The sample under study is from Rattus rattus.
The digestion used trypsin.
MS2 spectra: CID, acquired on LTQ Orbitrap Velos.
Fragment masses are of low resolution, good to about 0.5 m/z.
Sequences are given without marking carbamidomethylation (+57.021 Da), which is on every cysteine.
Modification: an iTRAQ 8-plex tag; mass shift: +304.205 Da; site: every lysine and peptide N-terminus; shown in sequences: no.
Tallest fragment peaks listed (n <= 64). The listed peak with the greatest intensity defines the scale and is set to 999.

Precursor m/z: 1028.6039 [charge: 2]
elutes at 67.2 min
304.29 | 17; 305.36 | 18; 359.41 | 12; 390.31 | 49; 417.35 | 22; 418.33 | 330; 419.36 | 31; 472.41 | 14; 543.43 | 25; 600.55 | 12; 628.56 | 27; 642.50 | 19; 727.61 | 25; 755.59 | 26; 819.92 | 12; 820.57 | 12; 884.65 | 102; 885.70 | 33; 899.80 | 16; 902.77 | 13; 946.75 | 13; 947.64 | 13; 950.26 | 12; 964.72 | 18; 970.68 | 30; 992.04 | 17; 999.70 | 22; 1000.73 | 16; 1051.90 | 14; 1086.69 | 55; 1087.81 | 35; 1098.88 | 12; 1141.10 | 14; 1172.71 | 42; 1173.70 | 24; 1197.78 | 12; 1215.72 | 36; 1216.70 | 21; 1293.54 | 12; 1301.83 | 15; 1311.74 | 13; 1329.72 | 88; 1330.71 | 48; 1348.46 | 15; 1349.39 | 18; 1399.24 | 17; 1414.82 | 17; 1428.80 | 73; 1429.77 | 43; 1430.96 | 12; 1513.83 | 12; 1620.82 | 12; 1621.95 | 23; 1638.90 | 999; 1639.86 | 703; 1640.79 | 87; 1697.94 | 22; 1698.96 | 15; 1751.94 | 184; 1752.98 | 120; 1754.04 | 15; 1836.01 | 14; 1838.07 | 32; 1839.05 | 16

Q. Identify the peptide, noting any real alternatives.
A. LPIVNESDELVAIIAR [99%]

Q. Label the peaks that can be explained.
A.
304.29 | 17 unknown; 305.36 | 18 unknown; 359.41 | 12 unknown; 390.31 | 49 a1; 417.35 | 22 unknown; 418.33 | 330 b1; 419.36 | 31 b1 M+1; 472.41 | 14 y4; 543.43 | 25 y5; 600.55 | 12 a3; 628.56 | 27 b3; 642.50 | 19 y6; 727.61 | 25 b4; 755.59 | 26 y7; 819.92 | 12 unknown; 820.57 | 12 unknown; 884.65 | 102 y8; 885.70 | 33 y8 M+1; 899.80 | 16 unknown; 902.77 | 13 unknown; 946.75 | 13 unknown; 947.64 | 13 unknown; 950.26 | 12 unknown; 964.72 | 18 unknown; 970.68 | 30 b6; 992.04 | 17 unknown; 999.70 | 22 y9; 1000.73 | 16 y9 M+1; 1051.90 | 14 unknown; 1086.69 | 55 y10; 1087.81 | 35 y10 M+1; 1098.88 | 12 unknown; 1141.10 | 14 unknown; 1172.71 | 42 b8; 1173.70 | 24 b8 M+1; 1197.78 | 12 unknown; 1215.72 | 36 y11; 1216.70 | 21 y11 M+1; 1293.54 | 12 unknown; 1301.83 | 15 unknown; 1311.74 | 13 unknown; 1329.72 | 88 y12; 1330.71 | 48 y12 M+1; 1348.46 | 15 unknown; 1349.39 | 18 unknown; 1399.24 | 17 unknown; 1414.82 | 17 b10; 1428.80 | 73 y13; 1429.77 | 43 y13 M+1; 1430.96 | 12 unknown; 1513.83 | 12 unknown; 1620.82 | 12 unknown; 1621.95 | 23 y15-NH3; 1638.90 | 999 y15; 1639.86 | 703 y15 M+1; 1640.79 | 87 unknown; 1697.94 | 22 b13; 1698.96 | 15 b13 M+1; 1751.94 | 184 unknown; 1752.98 | 120 unknown; 1754.04 | 15 unknown; 1836.01 | 14 unknown; 1838.07 | 32 unknown; 1839.05 | 16 unknown

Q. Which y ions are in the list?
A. y4, y5, y6, y7, y8, y9, y10, y11, y12, y13 and y15.

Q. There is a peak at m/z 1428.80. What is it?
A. Peak m/z 1428.80 -> y13: the last 13 residues (VNESDELVAIIAR), charge 1+.

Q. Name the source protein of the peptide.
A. Inosine-5'-monophosphate dehydrogenase 2 (Impdh2, E9PU28, Rattus norvegicus), residues 209 to 224.